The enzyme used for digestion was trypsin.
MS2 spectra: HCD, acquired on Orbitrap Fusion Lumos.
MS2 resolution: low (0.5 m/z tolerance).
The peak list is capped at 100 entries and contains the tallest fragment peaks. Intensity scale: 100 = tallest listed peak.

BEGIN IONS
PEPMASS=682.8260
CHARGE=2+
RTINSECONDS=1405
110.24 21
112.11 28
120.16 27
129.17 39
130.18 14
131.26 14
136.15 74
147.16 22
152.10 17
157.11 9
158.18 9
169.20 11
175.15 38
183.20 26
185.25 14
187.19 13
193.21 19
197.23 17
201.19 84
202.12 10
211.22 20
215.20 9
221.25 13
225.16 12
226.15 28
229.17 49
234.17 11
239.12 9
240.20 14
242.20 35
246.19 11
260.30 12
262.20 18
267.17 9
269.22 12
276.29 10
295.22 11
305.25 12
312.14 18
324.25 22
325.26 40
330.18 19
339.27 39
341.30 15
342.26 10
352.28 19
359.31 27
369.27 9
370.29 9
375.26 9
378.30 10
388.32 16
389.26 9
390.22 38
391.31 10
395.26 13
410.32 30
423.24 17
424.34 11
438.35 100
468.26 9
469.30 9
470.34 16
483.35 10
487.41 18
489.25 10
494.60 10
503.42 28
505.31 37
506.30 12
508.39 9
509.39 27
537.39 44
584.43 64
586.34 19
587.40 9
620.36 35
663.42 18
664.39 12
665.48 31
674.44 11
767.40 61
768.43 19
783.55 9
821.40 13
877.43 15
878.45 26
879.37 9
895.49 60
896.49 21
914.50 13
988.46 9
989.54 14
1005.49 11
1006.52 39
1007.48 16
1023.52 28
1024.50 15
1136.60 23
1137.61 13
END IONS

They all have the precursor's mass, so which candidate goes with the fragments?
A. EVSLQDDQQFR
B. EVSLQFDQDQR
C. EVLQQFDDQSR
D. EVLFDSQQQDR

Choice C (EVLQQFDDQSR). Tally of matched b and y ions: 4 for A, 4 for B, 12 for C and 8 for D.

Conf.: near certain, 99%
Ion assignments: imm F (120.16), y1-17 (158.18), y1 (175.15), a2 (201.19), b2-18 (211.22), b2 (229.17), y2 (262.20), b3-18 (324.25), b3 (342.26), y3 (390.22), y3 iso1 (391.31), b4 (470.34), y4 (505.31), y4 iso1 (506.30), y5 (620.36), y6 (767.40), y6 iso1 (768.43), y7-18 (877.43), y7-17 (878.45), y7-17 iso1 (879.37), y7 (895.49), y7 iso1 (896.49), y8-18 (1005.49), y8 (1023.52), y8 iso1 (1024.50), y9 (1136.60), y9 iso1 (1137.61)